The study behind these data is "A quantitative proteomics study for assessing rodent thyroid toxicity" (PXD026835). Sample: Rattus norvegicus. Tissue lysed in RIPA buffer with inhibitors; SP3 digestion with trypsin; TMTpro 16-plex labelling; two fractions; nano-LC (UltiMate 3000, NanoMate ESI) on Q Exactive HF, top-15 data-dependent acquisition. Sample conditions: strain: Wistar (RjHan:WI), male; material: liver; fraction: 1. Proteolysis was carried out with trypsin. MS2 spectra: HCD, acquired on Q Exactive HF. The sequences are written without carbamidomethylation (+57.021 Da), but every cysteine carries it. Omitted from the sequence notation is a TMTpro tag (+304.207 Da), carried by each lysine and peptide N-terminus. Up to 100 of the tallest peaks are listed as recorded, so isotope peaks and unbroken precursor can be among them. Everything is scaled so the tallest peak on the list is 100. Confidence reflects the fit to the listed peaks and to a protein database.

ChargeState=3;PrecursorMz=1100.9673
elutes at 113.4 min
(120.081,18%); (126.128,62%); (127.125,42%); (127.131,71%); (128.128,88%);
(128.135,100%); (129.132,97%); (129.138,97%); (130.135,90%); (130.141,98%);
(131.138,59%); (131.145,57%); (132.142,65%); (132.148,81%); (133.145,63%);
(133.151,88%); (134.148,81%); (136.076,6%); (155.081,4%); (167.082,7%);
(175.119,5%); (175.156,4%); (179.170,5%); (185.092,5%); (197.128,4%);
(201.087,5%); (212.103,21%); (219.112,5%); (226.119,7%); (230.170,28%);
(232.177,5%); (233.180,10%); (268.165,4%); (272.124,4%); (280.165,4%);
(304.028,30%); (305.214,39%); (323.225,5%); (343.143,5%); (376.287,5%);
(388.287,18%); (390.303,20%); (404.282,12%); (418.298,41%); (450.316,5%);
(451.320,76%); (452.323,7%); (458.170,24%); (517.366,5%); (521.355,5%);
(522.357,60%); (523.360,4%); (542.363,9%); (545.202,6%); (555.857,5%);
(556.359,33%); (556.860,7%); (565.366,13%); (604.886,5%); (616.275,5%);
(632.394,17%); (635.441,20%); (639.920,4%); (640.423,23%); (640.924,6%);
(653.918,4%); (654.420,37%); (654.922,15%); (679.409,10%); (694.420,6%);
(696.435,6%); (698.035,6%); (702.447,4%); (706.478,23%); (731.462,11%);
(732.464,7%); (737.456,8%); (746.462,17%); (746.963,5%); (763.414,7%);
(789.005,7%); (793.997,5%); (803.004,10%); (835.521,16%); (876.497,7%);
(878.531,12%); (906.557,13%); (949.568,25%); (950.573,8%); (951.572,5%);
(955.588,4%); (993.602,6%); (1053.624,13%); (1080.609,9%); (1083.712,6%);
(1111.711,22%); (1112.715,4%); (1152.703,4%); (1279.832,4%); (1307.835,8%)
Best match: IFNKPVPSLPNMDSVFAEAIAK
Confidence in the match: 99%
PTMs: only the fixed ones; Chemical formula: C134[13C]21H249N29[15N]6O40S; Calculated monoisotopic mass: 3299.8773 Da; Mass error: +0.8 ppm; Species: Rattus norvegicus; Precursor neutral mass: 3299.880 Da; Order not fixed by the main ion series: P7-S8, P10-S14
Annotated peaks: 120.081 -> immonium F, 126.128 -> reporter, 127.125 -> reporter, 127.131 -> reporter, 128.128 -> reporter, 128.135 -> reporter, 129.132 -> reporter, 129.138 -> reporter, 130.135 -> reporter, 130.141 -> reporter, 131.138 -> reporter, 131.145 -> reporter, 132.142 -> reporter, 132.148 -> reporter, 133.145 -> reporter, 133.151 -> reporter, 134.148 -> reporter, 167.082 -> int. PS-18, 185.092 -> int. PS, 197.128 -> int. PV, 201.087 -> int. AE, 212.103 -> int. PN, 219.112 -> int. FA, 272.124 -> int. AEA, 305.214 -> intact tag, 343.143 -> int. PNM, 390.303 -> a1, 418.298 -> b1, 451.320 -> y1, 452.323 -> y1 iso1, 458.170 -> int. PNMD, 522.357 -> y2, 523.360 -> y2 iso1, 545.202 -> int. PNMDS, 556.359 -> b4^2+, 556.860 -> b4^2+ iso1, 565.366 -> b2, 604.886 -> b5^2+, 635.441 -> y3, 654.420 -> b6^2+, 654.922 -> b6^2+ iso1, 679.409 -> b3, 694.420 -> int. FNK, 706.478 -> y4, 737.456 -> b8-18^2+, 746.462 -> b8^2+, 746.963 -> b8^2+ iso1, 793.997 -> b9-18^2+, 803.004 -> b9^2+, 835.521 -> y5, 906.557 -> y6, 1053.624 -> y7, 1083.712 -> a4, 1111.711 -> b4, 1112.715 -> b4 iso1, 1152.703 -> y8, 1279.832 -> a6, 1307.835 -> b6